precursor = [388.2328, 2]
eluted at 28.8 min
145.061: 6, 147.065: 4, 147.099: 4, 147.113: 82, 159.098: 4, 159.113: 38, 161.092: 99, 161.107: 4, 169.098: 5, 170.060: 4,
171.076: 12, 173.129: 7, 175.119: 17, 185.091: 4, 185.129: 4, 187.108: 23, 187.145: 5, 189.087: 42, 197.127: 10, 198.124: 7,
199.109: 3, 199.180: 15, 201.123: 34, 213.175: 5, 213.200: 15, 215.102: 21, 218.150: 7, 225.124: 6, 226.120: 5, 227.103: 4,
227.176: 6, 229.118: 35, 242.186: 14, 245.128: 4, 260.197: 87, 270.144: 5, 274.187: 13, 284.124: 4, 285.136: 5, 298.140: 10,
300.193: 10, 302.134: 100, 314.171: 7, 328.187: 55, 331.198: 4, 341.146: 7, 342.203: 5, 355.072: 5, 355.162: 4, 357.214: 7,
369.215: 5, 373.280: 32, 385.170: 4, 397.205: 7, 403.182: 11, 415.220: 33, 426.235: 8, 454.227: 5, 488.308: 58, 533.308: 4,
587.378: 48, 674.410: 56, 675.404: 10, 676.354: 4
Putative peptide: TSVDIIK
ID confidence: confident, 98%
Runners-up: nothing close
PTMs: none
Formula: C34H62N8O12
Calculated mass: 774.4487 Da
Mass error: +3.0 ppm
Matched intensity: 79%
Backbone bonds with an ion: 6 of 6
Order not shown by the fragments: none
Assigned peaks: y1 = 147.113, y2 = 260.197, y3 = 373.280, y4 = 488.308, y5 = 587.378, y6 = 674.410, b2 = 189.087, b4 = 403.182, y2-H2O = 242.186, b2-H2O = 171.076, b3-H2O = 270.144, b4-H2O = 385.170, a2 = 161.092, int. SV-CO = 159.113, int. SV-H2O = 169.098, int. SV = 187.108, int. II-CO = 199.180, int. DI-CO = 201.123, int. VD = 215.102, int. II = 227.176, int. DI = 229.118, int. SVD-H2O = 284.124, int. SVD = 302.134, int. VDI = 328.187, int. DII = 342.203, int. SVDI = 415.220

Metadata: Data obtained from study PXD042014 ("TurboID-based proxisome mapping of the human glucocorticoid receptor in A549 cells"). Organism(s): Homo sapiens. Recorded for this sample: strain: A549; material: cells; extract: streptavidin pull-down of biotinylated proteins. Protein cleavage by trypsin. These are HCD spectra acquired on Q Exactive HF.